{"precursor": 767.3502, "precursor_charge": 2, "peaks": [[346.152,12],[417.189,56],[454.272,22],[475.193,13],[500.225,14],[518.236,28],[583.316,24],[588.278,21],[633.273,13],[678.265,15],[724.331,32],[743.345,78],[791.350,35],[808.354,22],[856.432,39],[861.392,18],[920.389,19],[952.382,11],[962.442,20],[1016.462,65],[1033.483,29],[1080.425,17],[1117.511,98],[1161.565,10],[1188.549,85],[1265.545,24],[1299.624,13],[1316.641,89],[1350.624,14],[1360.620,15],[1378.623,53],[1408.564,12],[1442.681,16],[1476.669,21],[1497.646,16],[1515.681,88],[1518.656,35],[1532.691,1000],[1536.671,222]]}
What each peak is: 454.272 y4+, 583.316 y5+ +E, 743.345 y6+ +C[Carbamidomethyl], 856.432 y7+ +L, 1016.462 y8+ +C[Carbamidomethyl], 1117.511 y9+ +T, 1188.549 y10+ +A, 1316.641 y11+ +K, 1476.669 y12+ +C[Carbamidomethyl], 346.152 b3+ +GC[Carbamidomethyl]K, 417.189 b4+ +A, 518.236 b5+ +T, 678.265 b6+ +C[Carbamidomethyl], 791.350 b7+ +L, 1080.425 b9+ +C[Carbamidomethyl]E, 1265.545 b11+ +GK, 633.273 b11++, 1378.623 b12+ +I, 1299.624 y11-NH3+, 500.225 b5-H2O+, 1360.620 b12-H2O+, 1350.624 a12+, 475.193 int C[Carbamidomethyl]EGK
Top candidate: GC[Carbamidomethyl]KATC[Carbamidomethyl]LC[Carbamidomethyl]EGKIH
Est. probability: 99%
Competing matches: nothing close
Chemical formula: C61H104N20O20S3; Theoretical neutral mass: 1532.6898 Da; Error: -2.6 ppm; Matched intensity: 35%; Bond coverage: 11 of 12; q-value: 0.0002; Organism: Mus musculus; Measured neutral mass: 1532.686 Da; Order not fixed by the main ion series: G10-K11

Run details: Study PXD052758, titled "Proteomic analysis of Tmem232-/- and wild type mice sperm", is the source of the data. The origin of the sample is Mus musculus. Protease used: trypsin. Spectra were acquired on timsTOF Pro. Peaks come from MaxQuant's processed lists, in which most multiply charged fragments are given as 1+.